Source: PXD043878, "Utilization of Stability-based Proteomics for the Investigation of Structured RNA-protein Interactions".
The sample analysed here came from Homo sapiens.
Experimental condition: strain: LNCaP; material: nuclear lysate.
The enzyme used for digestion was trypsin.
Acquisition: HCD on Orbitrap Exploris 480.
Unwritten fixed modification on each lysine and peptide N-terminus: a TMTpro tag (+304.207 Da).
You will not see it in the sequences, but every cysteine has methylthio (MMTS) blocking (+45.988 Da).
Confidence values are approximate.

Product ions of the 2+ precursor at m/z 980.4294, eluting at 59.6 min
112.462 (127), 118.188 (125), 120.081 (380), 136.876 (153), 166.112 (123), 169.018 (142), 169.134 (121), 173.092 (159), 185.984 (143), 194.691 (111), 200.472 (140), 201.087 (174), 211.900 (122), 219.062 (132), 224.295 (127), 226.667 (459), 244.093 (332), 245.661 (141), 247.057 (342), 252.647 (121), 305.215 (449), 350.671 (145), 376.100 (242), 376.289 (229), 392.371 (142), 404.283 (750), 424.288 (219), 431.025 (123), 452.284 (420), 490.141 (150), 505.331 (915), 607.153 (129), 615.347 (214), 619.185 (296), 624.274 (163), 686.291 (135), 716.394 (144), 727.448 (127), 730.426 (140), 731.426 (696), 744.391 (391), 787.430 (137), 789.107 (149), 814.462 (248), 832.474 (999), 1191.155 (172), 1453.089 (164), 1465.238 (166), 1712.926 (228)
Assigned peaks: [(404.283, "b1"), (505.331, "b2"), (731.426, "b4"), (832.474, "b5"), (814.462, "b5-H2O"), (376.289, "a1"), (376.100, "internal PCE"), (490.141, "internal PCEN"), (619.185, "internal PCENE"), (120.081, "immonium F"), (305.215, "whole tag")]
Peptide matches:
1) VTPETPCENEFAEGS (medium, 65%)
Observed mass: 1958.844 Da